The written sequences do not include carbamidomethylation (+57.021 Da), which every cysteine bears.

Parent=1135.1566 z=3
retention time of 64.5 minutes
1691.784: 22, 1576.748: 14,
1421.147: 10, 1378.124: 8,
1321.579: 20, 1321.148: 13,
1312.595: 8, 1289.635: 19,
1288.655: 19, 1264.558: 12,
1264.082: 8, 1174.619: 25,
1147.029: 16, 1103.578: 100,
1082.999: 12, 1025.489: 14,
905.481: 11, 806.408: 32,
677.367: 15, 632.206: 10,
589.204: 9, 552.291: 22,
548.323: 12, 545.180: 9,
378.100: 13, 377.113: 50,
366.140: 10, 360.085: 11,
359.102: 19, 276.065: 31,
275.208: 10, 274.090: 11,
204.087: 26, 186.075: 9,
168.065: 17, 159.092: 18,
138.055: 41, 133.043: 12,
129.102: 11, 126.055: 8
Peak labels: 129.102 is y1-18; 133.043 is a1; 159.092 is immonium W; 275.208 is y2; 276.065 is b2; 359.102 is b3-18; 377.113 is b3; 545.180 is b4-18; 548.323 is y4; 552.291 is y9^2; 632.206 is b5-18; 677.367 is y5; 806.408 is y6; 905.481 is y7; 1025.489 is y18^2; 1082.999 is y19^2; 1103.578 is y9; 1147.029 is y21^2; 1174.619 is y10; 1288.655 is y11; 1421.147 is y26^2; 1576.748 is y13; 1691.784 is y14
Proposed peptides: {"CDTWSINSM(+15.99)GADGTTVDCQNAPTVEECLKK": 0.99}
Modified residues: oxidation on M9 | Formula: C137H219N39O54S4 | Mass error: +0.2 ppm | Matched intensity: 67% | Bonds covered: 16 of 29 | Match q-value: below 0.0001 | Measured neutral mass: 3402.448 Da | Stretches of unproven order: C1-D2, S5-M9, G10-A11, G13-V16, C18-Q19, P22-T23, C27-L28

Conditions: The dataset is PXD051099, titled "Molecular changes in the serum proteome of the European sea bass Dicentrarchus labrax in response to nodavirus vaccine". Source organism: Dicentrarchus labrax. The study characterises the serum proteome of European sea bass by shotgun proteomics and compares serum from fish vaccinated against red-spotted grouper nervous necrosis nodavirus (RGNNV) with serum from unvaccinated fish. The sample: material: blood serum. Protease for the digest: trypsin. The experiment used Orbitrap Exploris 480 as its mass spectrometer.